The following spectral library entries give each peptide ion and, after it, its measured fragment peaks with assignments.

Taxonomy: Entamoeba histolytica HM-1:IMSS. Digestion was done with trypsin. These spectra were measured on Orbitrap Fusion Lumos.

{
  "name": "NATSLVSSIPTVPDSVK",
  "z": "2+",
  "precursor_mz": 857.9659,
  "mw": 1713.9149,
  "ions": [[158.092,10,"a2"],[171.076,4],[173.129,2,"SL-CO internal"],[175.119,3],[181.097,5],[186.087,19,"b2"],[201.124,3,"SL internal"],[213.087,3,"PD internal"],[244.213,10],[246.181,2,"y2"],[269.124,8,"b3-H2O"],[270.108,3,"b3-NH3"],[280.166,5,"SIP-H2O internal"],[284.161,6,"TSL-H2O internal"],[287.135,9,"b3"],[297.156,3],[298.177,4,"SIP internal"],[300.119,5,"PDS internal"],[302.171,4,"TSL internal"],[333.214,8,"y3"],[338.146,12],[339.128,3],[355.198,6],[356.157,21,"b4-H2O"],[368.193,7],[369.217,3],[371.193,3],[374.168,6,"b4"],[381.177,4],[399.188,6,"VPDS internal"],[401.238,3,"TSLV internal"],[434.204,3],[441.246,6],[451.230,4],[452.212,5],[459.256,5,"a5"],[469.241,21,"b5-H2O"],[487.252,10,"b5"],[510.258,3,"PTVPD internal"],[523.287,2],[527.282,5,"y5-H2O"],[545.293,97,"y5"],[549.302,3],[551.278,3],[567.315,3],[568.309,7,"b6-H2O"],[569.287,5,"b6-NH3"],[586.319,11,"b6"],[625.291,4],[644.361,7,"y6"],[678.345,3],[696.357,3],[724.361,5],[742.370,3,"b8-H2O"],[745.407,3,"y7"],[824.451,5,"y8-H2O"],[842.461,100,"y8"],[855.454,3,"b9-H2O"],[955.544,12,"y9"],[1042.576,14,"y10"],[1129.609,44,"y11"],[1228.679,23,"y12"],[1341.762,6,"y13"],[1428.795,6,"y14"]]
}
ID confidence: very high, 99%

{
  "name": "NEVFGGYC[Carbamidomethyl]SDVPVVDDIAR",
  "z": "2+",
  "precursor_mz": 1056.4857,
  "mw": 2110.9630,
  "ions": [[175.119,10,"y1"],[216.098,15,"a2"],[219.149,3],[226.082,7,"b2-H2O"],[235.144,5],[244.093,68,"b2"],[244.214,11],[246.156,4,"y2"],[262.119,5,"FGG internal"],[263.139,6],[284.125,2],[300.203,6],[308.124,2],[315.167,4,"a3"],[325.151,6,"b3-H2O"],[326.134,3,"b3-NH3"],[343.161,50,"b3"],[355.162,2],[359.240,15,"y3"],[362.135,3],[363.097,2,"C[Carbamidomethyl]SD internal"],[397.187,5],[425.182,3,"FGGY internal"],[461.205,4],[474.267,19,"y4"],[490.232,3,"b4"],[496.255,2],[526.252,2,"PVVDD internal"],[559.253,2],[587.246,3,"b6-NH3"],[589.294,13,"y5"],[604.274,2,"b6"],[640.204,2],[688.363,12,"y6"],[767.333,4,"b7"],[787.272,5],[787.423,3],[836.424,3],[836.923,6],[863.369,2],[867.463,2,"y8-NH3"],[868.434,3],[868.926,9],[884.483,100,"y8"],[886.342,4],[925.467,2],[977.455,2],[983.551,24,"y9"],[992.520,3],[1024.500,8],[1048.467,2],[1098.579,14,"y10"],[1185.612,24,"y11"],[1328.612,2,"y12-NH3"],[1345.641,36,"y12"],[1508.704,14,"y13"],[1565.725,19,"y14"],[1605.732,2,"y15-NH3"],[1622.748,45,"y15"],[1672.833,2],[1736.846,4],[1769.816,29,"y16"],[1868.886,3,"y17"],[1869.887,4,"y17 iso1"]]
}
ID confidence: very high, 99%

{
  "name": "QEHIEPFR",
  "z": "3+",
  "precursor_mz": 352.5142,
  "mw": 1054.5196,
  "ions": [[120.081,71,"imm F"],[129.102,16],[130.050,12],[130.086,14],[136.076,11],[143.118,5],[147.113,18],[157.133,9],[158.092,6,"y1-NH3"],[173.128,12],[175.119,54,"y1"],[181.098,5],[185.129,4],[187.108,5],[190.098,4],[203.118,4],[209.092,5],[210.124,20,"y3++"],[214.086,11],[217.134,6],[221.145,3],[223.156,7],[232.119,13],[240.098,6,"b2-H2O"],[244.213,12],[249.098,7,"EH-H2O internal"],[260.197,3],[267.108,6,"EH internal"],[279.191,6],[295.111,7],[296.148,4],[300.203,4],[305.161,12,"y2-NH3"],[310.145,6,"b5-H2O++"],[310.175,9],[320.178,9],[322.187,43,"y2"],[350.146,24],[360.129,6],[377.157,24,"b3-H2O"],[378.140,86,"b3-NH3"],[395.167,12,"b3"],[396.197,4],[399.716,9,"y6++"],[401.230,4,"y3-H2O"],[402.212,9,"y3-NH3"],[409.245,7],[419.240,100,"y3"],[431.306,3],[456.232,6],[463.230,24],[490.242,5,"b4-H2O"],[491.225,26,"b4-NH3"],[492.282,5],[518.337,8],[519.754,4],[530.272,27,"y4-H2O"],[548.283,28,"y4"],[556.278,8],[589.375,10],[602.256,6],[619.292,4],[620.265,9,"b5-NH3"],[661.366,20,"y5"]]
}
ID confidence: very high, 99%

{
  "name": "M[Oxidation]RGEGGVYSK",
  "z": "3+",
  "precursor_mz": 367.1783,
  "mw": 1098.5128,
  "ions": [[117.091,12],[129.102,100,"y1-H2O"],[130.086,54,"y1-NH3"],[136.076,57,"imm Y"],[137.132,15],[147.113,86,"y1"],[154.086,9],[187.071,9],[197.862,13],[199.108,18,"y3++"],[199.611,20],[201.123,14],[216.134,14,"y2-H2O"],[223.108,12],[226.119,8],[234.145,68,"y2"],[235.963,30],[241.993,11],[243.174,22],[244.214,23],[248.967,13],[251.103,8],[253.974,20],[256.008,9],[257.140,13],[257.192,10],[262.140,15],[266.007,21],[267.990,12],[272.005,19],[279.026,55],[283.033,36],[285.009,23],[285.135,24],[294.012,13],[295.930,16],[297.167,12,"b3-CH4SO"],[299.999,36],[300.011,25],[310.007,9],[311.944,12],[312.023,9],[313.941,14],[314.877,10],[331.002,9],[338.805,37],[340.821,22],[349.220,12],[353.983,9],[379.198,11,"y3-H2O"],[397.208,80,"y3"],[400.163,11],[426.210,10,"b4-CH4SO"],[490.209,12,"b4"],[496.278,15,"y4"],[504.253,16],[540.253,26,"b6-CH4SO"],[547.229,8,"b5"],[553.296,11,"y5"],[576.265,9],[586.230,26],[595.273,14],[604.250,50,"b6"],[633.294,9]]
}
ID confidence: very high, 99%

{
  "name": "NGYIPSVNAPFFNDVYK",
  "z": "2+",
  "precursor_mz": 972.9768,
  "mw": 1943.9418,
  "ions": [[159.113,4],[172.072,15,"b2"],[175.087,3],[183.150,5,"IP-CO internal"],[185.092,7,"PS internal"],[201.124,7],[211.145,4,"IP internal"],[243.109,3],[243.135,5],[244.093,5],[244.166,3],[244.214,12],[256.165,3],[266.151,4],[276.099,3],[290.114,4],[294.182,4],[298.119,4],[300.204,7],[307.141,7,"a3"],[310.177,4,"y2"],[316.130,3],[317.125,4,"b3-H2O"],[318.108,4,"b3-NH3"],[335.135,100,"b3"],[357.178,4],[398.203,5,"PSVN internal"],[448.220,3,"b4"],[469.242,8,"PSVNA internal"],[516.189,3],[524.275,3,"y4"],[542.263,4,"y9-NH3++"],[581.295,5],[621.267,4,"PFFND internal"],[638.316,3,"y5"],[668.323,4],[720.330,5],[749.371,7,"y13++"],[785.387,4,"y6"],[879.893,4],[899.919,22],[901.405,6],[912.426,3],[912.929,4],[923.924,4],[969.483,3],[1012.473,3,"y8-NH3"],[1029.502,36,"y8"],[1040.528,3],[1089.506,3],[1100.539,9,"y9"],[1101.573,3],[1136.555,3],[1152.594,3],[1153.601,4],[1214.583,14,"y10"],[1250.664,21],[1313.646,5,"y11"],[1359.693,3],[1400.688,8,"y12"],[1413.726,3],[1480.711,4,"y13-NH3"],[1497.736,53,"y13"],[1610.823,4,"y14"]]
}
ID confidence: very high, 99%